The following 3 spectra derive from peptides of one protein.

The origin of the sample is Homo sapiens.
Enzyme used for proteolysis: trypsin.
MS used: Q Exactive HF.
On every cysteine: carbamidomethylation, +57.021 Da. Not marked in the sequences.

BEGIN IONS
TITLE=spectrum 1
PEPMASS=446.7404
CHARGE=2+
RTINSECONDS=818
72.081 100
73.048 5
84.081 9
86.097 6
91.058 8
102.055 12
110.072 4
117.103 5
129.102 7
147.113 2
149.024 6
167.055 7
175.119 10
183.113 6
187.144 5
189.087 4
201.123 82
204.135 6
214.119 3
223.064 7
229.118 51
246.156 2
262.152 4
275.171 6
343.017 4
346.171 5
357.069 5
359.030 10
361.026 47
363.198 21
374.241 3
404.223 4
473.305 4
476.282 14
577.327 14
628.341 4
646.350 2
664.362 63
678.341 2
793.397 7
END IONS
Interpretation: VQ[Deamidated]STITSR
ID confidence: confident
Alternatives: none in contention
Peak identities:
mz,ion
175.119,y1
262.152,y2
363.198,y3
476.282,y4
577.327,y5
664.362,y6
793.397,y7
229.118,b2
346.171,y3-NH3
646.350,y6-H2O
201.123,a2
189.087,ST internal
72.081,Imm-V
86.097,Imm-L/I

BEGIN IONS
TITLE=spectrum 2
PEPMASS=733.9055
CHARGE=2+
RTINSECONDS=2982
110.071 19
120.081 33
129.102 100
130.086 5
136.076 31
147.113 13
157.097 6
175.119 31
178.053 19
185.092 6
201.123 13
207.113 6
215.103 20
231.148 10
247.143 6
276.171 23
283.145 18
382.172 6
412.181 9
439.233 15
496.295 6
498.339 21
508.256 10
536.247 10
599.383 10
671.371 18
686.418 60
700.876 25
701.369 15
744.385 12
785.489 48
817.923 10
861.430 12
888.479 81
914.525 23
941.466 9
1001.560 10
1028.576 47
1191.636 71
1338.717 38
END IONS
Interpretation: KFYNQ[Deamidated]VSTPLLR
ID confidence: confident
Alternatives: none in contention
Peak identities:
mz,ion
175.119,y1
498.339,y4
599.383,y5
686.418,y6
785.489,y7
914.525,y8
1028.576,y9
1191.636,y10
1338.717,y11
276.171,b2
439.233,b3
536.247,b4-NH3
120.081,Imm-F
136.076,Imm-Y

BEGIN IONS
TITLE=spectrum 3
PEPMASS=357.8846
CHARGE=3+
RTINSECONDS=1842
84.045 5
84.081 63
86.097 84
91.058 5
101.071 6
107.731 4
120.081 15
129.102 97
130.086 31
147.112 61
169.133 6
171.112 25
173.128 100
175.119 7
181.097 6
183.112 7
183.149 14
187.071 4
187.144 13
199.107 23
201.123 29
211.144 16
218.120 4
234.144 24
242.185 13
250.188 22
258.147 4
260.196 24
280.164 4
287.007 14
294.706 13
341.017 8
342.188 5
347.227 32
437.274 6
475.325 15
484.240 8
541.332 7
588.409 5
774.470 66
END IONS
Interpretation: PTVGELKLSK
ID confidence: confident
Alternatives: none in contention
Peak identities:
mz,ion
147.112,y1
234.144,y2
347.227,y3
475.325,y4
588.409,y5
294.706,y5++
774.470,y7
437.274,y8++
199.107,b2
484.240,b5
129.102,y1-H2O
130.086,y1-NH3
181.097,b2-H2O
280.164,b3-H2O
171.112,a2
173.128,TV-CO internal
183.112,TV-H2O internal
187.071,GE internal
201.123,TV internal
242.185,LK internal
84.045,Imm-E-H2O
84.081,Imm-K-NH3
86.097,Imm-L/I

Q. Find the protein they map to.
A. Inter-alpha-trypsin inhibitor heavy chain H2 (ITIH2, P19823).

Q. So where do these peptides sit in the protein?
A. VQSTITSR (77-84), PTVGELKLSK (424-433), KFYNQVSTPLLR (488-499).

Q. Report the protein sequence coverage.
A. 30 out of 946 residues (3%).